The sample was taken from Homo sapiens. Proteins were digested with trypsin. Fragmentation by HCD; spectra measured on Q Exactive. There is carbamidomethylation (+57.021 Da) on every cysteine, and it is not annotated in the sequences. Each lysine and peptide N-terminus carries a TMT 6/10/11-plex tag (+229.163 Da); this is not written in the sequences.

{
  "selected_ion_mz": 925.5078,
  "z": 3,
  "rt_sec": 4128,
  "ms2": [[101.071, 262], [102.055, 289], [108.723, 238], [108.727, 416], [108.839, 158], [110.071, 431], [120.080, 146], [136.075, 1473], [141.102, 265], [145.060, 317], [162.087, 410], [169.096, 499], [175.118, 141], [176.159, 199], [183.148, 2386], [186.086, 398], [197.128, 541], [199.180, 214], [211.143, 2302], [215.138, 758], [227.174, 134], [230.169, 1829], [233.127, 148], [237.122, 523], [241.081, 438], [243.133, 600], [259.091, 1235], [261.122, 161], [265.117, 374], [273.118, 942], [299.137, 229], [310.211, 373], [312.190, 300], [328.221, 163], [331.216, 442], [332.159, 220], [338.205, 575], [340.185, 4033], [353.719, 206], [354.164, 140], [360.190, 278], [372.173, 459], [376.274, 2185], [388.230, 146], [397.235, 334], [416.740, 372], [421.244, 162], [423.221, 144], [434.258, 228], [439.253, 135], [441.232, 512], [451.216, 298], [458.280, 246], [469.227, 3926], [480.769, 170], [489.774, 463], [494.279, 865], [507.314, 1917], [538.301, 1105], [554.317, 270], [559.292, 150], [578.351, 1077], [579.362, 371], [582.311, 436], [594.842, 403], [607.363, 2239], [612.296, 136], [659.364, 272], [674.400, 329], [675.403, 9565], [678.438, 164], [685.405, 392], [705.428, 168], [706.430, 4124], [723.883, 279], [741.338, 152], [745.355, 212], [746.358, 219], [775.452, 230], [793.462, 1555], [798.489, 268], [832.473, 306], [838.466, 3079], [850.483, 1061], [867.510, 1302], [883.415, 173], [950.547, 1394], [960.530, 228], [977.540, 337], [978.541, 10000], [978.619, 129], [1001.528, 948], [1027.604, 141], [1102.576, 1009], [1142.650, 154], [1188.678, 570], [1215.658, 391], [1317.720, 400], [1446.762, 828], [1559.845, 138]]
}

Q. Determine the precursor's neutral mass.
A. It is 2773.502 Da, since (m/z − 1.00728) × 3 gives that value.

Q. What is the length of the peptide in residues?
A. 20 residues in total.

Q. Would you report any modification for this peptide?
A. None to report.

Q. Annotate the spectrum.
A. y1 +K (376.274), y2 +M (507.314), y3 +A (578.351), y4 +P (675.403), y4^2+ (338.205), y5 +Y (838.466), y6 +Y (1001.528), y7 +T (1102.576), y8 +I (1215.658), b1 +T (331.216), b2 +Y (494.279), b3 +L (607.363), b4 +V (706.430), b5 +S (793.462), b6 +G (850.483), b7 +Q (978.541), b9 +PL (1188.678), b10 +E (1317.720), b11 +E (1446.762), b12 +I (1559.845), b5-H2O (775.452), b6-H2O (832.473), b7-H2O (960.530), a3 (579.362), a4 (678.438), a7 (950.547), internal-PA-CO (141.102), internal-SG (145.060), internal-PA (169.096), internal-PL-CO (183.148), internal-GQ (186.086), internal-IT-H2O (197.128), internal-II-CO (199.180), internal-PL (211.143), internal-IT (215.138), internal-II (227.174), internal-YP-CO (233.127), internal-TY-CO (237.122), internal-EE-H2O (241.081), internal-LE (243.133), internal-EE (259.091), internal-YP (261.122), internal-TY (265.117), internal-SGQ (273.118), internal-IIT-H2O (310.211), internal-IIT (328.221), internal-YPA (332.159), internal-PLE (340.185), internal-LEE-H2O (354.164), internal-LEE (372.173), internal-PLEE (469.227), internal-PLEEI (582.311), Q immonium (101.071), E immonium (102.055), Y immonium (136.075), whole tag (230.169)

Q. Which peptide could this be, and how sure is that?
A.
  TYLVSGQPLEEIITYYPAMK (confidence 0.99)
Probably mixed in: LDINLLDNVVNCLYHGEGAQQR [z=3] - y1 (175.118), b2 (458.280), y5 (559.292), b4 (685.405), y7 (745.355), b5 (798.489)